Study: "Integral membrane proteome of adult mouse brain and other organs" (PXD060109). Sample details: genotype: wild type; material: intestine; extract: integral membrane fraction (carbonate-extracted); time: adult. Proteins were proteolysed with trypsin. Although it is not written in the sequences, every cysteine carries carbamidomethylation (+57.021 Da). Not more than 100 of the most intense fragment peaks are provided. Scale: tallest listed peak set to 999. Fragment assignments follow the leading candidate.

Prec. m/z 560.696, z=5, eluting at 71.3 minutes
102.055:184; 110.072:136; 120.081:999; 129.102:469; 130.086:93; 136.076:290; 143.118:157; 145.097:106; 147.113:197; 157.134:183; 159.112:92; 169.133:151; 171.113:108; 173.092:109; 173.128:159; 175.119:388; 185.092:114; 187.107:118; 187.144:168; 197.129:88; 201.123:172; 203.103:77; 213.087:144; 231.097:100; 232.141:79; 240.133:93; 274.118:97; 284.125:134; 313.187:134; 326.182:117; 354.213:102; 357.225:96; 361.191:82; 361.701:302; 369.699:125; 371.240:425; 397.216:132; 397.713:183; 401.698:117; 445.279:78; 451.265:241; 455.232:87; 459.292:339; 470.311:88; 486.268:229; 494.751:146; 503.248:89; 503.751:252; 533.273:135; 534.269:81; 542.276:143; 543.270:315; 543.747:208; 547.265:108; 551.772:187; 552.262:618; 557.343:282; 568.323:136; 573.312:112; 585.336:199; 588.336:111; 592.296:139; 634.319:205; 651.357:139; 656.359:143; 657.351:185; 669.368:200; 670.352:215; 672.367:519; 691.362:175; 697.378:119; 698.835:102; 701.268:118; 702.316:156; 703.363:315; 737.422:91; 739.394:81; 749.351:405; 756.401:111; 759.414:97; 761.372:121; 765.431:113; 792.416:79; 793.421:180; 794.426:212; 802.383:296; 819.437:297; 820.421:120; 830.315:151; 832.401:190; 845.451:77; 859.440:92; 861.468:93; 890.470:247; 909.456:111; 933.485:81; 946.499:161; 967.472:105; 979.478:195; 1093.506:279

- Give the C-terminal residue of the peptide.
  K = lysine.

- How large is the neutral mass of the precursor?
  A neutral mass of 2798.444 Da follows from (m/z − 1.00728) × 5.

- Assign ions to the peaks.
  147.113 y_1
459.292 y_4
588.336 y_5
703.363 y_6
832.401 y_7
979.478 y_8
1093.506 y_9
547.265 y_9(2+)
845.451 y_15(2+)
201.123 b_2
357.225 b_3
568.323 b_5
669.368 b_6
756.401 b_7
697.378 b_13(2+)
129.102 y_1-H2O
130.086 y_1-NH3
651.357 b_6-H2O
326.182 b_6-H2O(2+)
369.699 b_7-H2O(2+)
173.128 a_2
313.187 int. PSK
102.055 immonium E
120.081 immonium F

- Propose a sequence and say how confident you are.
  1) VTRPNTSPEKPVSVTINFEDEPSKK | 0.99

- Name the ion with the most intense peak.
  Identity of m/z 120.081: immonium F - the immonium ion of phenylalanine.

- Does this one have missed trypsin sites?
  No cut occurred after K24, so the count is 1.

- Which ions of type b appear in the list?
  b2, b3, b5, b6, b7 and b13.